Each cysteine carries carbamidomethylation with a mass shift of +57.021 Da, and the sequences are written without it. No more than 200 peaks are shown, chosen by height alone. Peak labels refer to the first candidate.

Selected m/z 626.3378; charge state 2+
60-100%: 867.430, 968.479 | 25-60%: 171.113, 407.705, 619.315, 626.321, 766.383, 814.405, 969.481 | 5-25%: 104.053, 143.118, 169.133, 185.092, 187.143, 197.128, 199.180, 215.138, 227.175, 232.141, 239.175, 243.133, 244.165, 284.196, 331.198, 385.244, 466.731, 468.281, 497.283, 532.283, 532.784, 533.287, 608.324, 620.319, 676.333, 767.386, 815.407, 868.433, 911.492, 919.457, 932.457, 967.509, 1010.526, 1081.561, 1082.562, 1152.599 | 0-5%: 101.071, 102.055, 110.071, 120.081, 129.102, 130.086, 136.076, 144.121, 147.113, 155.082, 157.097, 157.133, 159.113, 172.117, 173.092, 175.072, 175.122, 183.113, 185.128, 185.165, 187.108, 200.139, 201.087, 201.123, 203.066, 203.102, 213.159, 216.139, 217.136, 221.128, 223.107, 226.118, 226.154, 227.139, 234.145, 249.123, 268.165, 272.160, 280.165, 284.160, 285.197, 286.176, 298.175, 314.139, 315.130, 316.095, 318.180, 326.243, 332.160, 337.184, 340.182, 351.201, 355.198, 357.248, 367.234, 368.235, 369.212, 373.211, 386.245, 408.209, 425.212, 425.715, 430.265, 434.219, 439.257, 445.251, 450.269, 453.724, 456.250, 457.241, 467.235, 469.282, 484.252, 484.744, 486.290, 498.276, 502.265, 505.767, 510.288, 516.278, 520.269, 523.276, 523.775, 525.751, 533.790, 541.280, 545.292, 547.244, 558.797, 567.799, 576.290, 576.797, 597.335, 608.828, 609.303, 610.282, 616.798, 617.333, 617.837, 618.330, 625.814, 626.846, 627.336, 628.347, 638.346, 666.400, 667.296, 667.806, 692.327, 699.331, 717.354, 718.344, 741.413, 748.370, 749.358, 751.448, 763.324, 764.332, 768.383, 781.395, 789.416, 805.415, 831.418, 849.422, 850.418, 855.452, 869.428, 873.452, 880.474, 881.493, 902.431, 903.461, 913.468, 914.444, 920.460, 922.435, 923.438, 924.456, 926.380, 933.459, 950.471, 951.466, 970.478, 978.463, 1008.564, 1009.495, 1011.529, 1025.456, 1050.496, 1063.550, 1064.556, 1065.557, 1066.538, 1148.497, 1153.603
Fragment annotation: 232.14 y2 +GR | 445.25 y4 +NV | 532.28 y5 +S | 619.32 y6 +S | 766.38 y7 +F | 867.43 y8 +T | 434.22 y8++ | 968.48 y9 +T | 484.74 y9++ | 1081.56 y10 +I | 541.28 y10++ | 1152.60 y11 +A | 171.11 b2 +VA | 284.20 b3 +I | 385.24 b4 +T | 486.29 b5 +T | 748.37 y7-H2O | 749.36 y7-NH3 | 849.42 y8-H2O | 425.21 y8-H2O++ | 950.47 y9-H2O | 1063.55 y10-H2O | 567.80 y11-H2O++ | 367.23 b4-H2O | 468.28 b5-H2O | 789.42 b8-H2O | 903.46 b9-H2O | 143.12 a2 | 357.25 a4 | 617.33 p-H2O++ | 129.10 internal-VG-CO | 157.10 internal-VG | 157.13 internal-AI-CO | 175.07 internal-SS | 185.09 internal-TT-H2O | 185.13 internal-AI | 187.14 internal-IT-CO | 197.13 internal-IT-H2O | 203.10 internal-TT | 215.14 internal-IT | 221.13 internal-TF-CO | 249.12 internal-TF | 268.17 internal-AIT-H2O | 286.18 internal-AIT | 120.08 imm. F | 144.12 a2 13C | 172.12 b2 13C | 216.14 internal-IT 13C | 285.20 b3 13C | 368.24 b4-H2O 13C | 386.25 b4 13C | 425.72 y8-H2O++ 13C | 469.28 b5-H2O 13C | 617.84 p-H2O++ 13C | 620.32 y6 13C | 767.39 y7 13C | 768.38 y7 13C2 | 850.42 y8-H2O 13C | 868.43 y8 13C | 951.47 y9-H2O 13C | 969.48 y9 13C | 970.48 y9 13C2 | 1082.56 y10 13C | 1153.60 y11 13C
Sequence: VAITTFSSNVGR
Confidence in the match: very strong, 99%
Next best: none
Molecular formula: C54H90N16O18; Bond coverage: 9 of 11; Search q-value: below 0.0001
Likely co-fragmented peptide: DSMNLM[Oxidation]DVSPK, 2+, precursor 626.78. Ions: 147.11 y1 | 203.07 b2 | 244.17 y2 | 331.20 y3 | 430.27 y4 | 545.29 y5 | 692.33 y6 | 805.42 y7 | 919.46 y8 | 1050.50 y9

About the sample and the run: The protease used was trypsin. For these measurements the instrument was Orbitrap Exploris 480 and fragmentation was done by HCD.